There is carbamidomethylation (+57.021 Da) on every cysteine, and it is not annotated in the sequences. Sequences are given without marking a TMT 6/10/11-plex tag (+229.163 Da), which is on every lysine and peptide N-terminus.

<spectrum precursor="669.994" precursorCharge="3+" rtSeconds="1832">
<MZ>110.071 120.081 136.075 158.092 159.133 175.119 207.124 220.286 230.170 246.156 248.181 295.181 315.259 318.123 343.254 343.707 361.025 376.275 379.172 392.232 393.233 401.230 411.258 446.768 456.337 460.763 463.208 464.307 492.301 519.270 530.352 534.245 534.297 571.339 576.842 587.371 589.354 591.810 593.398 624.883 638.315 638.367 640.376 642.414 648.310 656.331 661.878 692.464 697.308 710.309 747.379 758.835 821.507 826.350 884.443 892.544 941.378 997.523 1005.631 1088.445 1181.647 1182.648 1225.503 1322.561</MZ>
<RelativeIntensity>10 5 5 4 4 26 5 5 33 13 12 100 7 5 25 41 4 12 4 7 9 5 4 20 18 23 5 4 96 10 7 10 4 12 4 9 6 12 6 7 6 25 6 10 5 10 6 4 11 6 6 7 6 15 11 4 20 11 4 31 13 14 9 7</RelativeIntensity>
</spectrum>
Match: YVPPPHFDEYAACGR, 99%
Modifications: only the fixed ones; Chemical formula: C89[13C]4H131N22[15N]O25S; Monoisotopic mass: 2006.9512 Da; Share of listed intensity explained: 45%; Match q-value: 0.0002; Source protein: Lipoyl synthase (lipA, A0ABX6NMN0); Residues: 249-263; Neutral mass: 2006.960 Da; Stretches of unproven order: A12-G14
Peak annotations: 110.071 -> immonium H, 120.081 -> immonium F, 136.075 -> immonium Y, 158.092 -> y1-17, 175.119 -> y1, 230.170 -> tag ion, 393.233 -> b1, 460.763 -> b6^2+, 463.208 -> y4, 464.307 -> a2, 492.301 -> b2, 534.245 -> y5, 534.297 -> b7^2+, 571.339 -> b3-18, 589.354 -> b3, 591.810 -> b8^2+, 656.331 -> b9^2+, 697.308 -> y6, 710.309 -> y12^2+, 758.835 -> y13^2+, 826.350 -> y7, 941.378 -> y8, 1088.445 -> y9, 1225.503 -> y10, 1322.561 -> y11
Apparently also in the isolation window: LLHVEAICR (2+, m/z 670.39): 456.337 -> b2, 519.270 -> y4, 593.398 -> b3, 648.310 -> y5, 692.464 -> b4, 747.379 -> y6, 821.507 -> b5, 884.443 -> y7, 892.544 -> b6, 997.523 -> y8, 1005.631 -> b7

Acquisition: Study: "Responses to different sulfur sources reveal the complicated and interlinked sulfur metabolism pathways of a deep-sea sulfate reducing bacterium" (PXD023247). The sample derives from Oceanidesulfovibrio marinus. Protease used: trypsin. The spectra come from Q Exactive Plus, and fragmentation was by HCD.